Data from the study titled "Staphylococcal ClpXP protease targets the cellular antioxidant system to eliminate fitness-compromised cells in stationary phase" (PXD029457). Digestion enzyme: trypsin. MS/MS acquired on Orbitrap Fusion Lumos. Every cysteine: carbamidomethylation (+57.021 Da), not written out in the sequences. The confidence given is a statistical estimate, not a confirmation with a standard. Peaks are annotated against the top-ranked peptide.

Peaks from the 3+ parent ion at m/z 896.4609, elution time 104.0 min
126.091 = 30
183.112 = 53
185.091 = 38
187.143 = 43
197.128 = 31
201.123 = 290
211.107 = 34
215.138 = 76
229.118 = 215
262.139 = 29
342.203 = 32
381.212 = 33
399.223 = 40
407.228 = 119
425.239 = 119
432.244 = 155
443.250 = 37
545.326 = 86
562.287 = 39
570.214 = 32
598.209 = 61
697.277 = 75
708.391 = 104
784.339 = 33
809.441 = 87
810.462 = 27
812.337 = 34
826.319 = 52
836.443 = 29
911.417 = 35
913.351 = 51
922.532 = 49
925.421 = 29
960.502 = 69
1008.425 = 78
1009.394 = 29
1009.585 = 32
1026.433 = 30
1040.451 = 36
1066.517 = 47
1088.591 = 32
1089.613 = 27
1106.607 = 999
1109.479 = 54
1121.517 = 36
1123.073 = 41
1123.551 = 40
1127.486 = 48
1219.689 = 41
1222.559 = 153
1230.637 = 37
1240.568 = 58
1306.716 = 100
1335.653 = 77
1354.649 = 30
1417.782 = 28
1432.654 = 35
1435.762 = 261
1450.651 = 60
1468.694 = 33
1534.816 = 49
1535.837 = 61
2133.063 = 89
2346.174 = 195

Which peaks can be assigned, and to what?
1106.607 -> y9 | 201.123 -> a2 | 1435.762 -> y12 | 229.118 -> b2 | 2346.174 -> y20 | 432.244 -> y3 | 425.239 -> b4-H2O | 708.391 -> y5 | 1306.716 -> y11 | 809.441 -> y6 | 545.326 -> y4 | 215.138 -> internal IT | 1450.651 -> b13-H2O | 922.532 -> y7 | 1534.816 -> y13 | 1066.517 -> y18++ | 187.143 -> internal IT-CO | 1123.073 -> y19++ | 1219.689 -> y10 | 399.223 -> internal IK[Acetyl]D | 562.287 -> internal YIK[Acetyl]D | 185.091 -> internal PS | 443.250 -> b4 | 211.107 -> b2-H2O | 1468.694 -> b13 | 1088.591 -> y9-H2O | 342.203 -> b3 | 197.128 -> internal IT-H2O | 126.091 -> immonium K(ac)-NH3 | 836.443 -> y14++ | 262.139 -> y2

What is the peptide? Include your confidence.
EVITITDDEHVESIPSLTYIK[Acetyl]DK (confidence 0.90)

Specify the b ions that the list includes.
b2, b3, b4 and b13.

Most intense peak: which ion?
The peak at m/z 1106.607 is the ion y9, which here means the last 9 residues (PSLTYIKDK), charge 1+.